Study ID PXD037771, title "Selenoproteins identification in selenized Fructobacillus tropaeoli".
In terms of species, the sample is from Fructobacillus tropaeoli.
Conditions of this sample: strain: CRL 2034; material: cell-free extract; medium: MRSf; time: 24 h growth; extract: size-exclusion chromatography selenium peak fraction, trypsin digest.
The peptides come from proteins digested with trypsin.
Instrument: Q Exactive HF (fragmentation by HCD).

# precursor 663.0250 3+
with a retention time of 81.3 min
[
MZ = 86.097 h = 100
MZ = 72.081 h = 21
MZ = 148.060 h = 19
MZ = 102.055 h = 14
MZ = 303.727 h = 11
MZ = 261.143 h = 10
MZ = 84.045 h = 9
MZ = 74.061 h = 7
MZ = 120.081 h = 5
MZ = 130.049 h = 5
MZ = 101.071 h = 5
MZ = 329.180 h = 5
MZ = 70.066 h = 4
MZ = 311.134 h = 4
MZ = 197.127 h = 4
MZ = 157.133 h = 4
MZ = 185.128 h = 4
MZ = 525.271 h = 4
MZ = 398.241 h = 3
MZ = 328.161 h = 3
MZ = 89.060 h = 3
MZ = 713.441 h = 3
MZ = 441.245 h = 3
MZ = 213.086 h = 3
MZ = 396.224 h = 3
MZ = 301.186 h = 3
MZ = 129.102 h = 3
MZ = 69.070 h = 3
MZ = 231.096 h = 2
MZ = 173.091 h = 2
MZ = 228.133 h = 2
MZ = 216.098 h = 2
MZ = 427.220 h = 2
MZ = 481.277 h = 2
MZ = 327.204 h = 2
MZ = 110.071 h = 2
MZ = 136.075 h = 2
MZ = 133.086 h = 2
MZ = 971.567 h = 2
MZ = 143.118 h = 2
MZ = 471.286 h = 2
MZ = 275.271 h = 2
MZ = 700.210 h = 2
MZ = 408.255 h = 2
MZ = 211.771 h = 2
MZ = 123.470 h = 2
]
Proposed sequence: QAQITTEITEITGGLVALE (about even)
Fragment matches: 148.060 -> y1 +E | 261.143 -> y2 +L | 328.161 -> b3 +QAQ | 441.245 -> b4 +I | 130.049 -> y1-H2O | 311.134 -> b3-NH3 | 525.271 -> b5-NH3 | 101.071 -> a1 | 157.133 -> int AL-CO | 185.128 -> int AL | 213.086 -> int TE-H2O | 216.098 -> int TGG | 228.133 -> int GGL | 231.096 -> int TE | 327.204 -> int GGLV | 329.180 -> int ITGG | 72.081 -> immonium V | 74.061 -> immonium T | 84.045 -> immonium E-H2O | 86.097 -> immonium L/I | 102.055 -> immonium E